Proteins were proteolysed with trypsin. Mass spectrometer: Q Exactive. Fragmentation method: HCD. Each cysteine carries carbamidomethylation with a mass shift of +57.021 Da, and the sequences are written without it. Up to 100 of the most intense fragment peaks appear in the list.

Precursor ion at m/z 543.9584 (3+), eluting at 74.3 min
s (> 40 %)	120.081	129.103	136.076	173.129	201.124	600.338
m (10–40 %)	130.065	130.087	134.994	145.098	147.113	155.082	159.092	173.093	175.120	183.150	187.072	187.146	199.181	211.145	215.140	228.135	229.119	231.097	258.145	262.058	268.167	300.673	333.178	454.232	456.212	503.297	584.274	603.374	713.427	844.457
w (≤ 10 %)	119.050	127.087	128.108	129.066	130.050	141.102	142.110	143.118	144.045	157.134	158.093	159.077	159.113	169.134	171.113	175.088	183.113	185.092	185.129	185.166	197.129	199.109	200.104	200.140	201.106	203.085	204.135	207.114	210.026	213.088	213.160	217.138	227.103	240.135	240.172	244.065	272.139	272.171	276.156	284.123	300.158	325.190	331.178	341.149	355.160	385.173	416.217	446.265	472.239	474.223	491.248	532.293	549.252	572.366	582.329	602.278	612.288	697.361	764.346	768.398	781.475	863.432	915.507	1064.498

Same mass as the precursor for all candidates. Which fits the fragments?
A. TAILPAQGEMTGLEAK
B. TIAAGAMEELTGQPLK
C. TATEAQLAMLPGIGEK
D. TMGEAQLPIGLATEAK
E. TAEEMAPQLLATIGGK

Choice C, TATEAQLAMLPGIGEK.

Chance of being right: 0.99
Fragment matches: 600.338: y6, 129.103: y1-H2O, 130.087: y1-NH3, 147.113: y1, 155.082: b2-H2O, 228.135: int(GIG), 333.178: y3, 145.098: a2, 300.673: y6++, 173.093: b2, 258.145: y2-H2O, 584.274: b6-H2O, 844.457: y8, 454.232: int(PGIGE), 456.212: b5-H2O, 268.167: int(LPG), 713.427: y7, 602.278: b6, 582.329: y6-H2O, 446.265: y4, 474.223: b5, 325.190: int(PGIG), 276.156: y2, 768.398: b8-H2O, 385.173: b4-H2O, 915.507: y9, 697.361: b7-H2O, 300.158: int(IGE)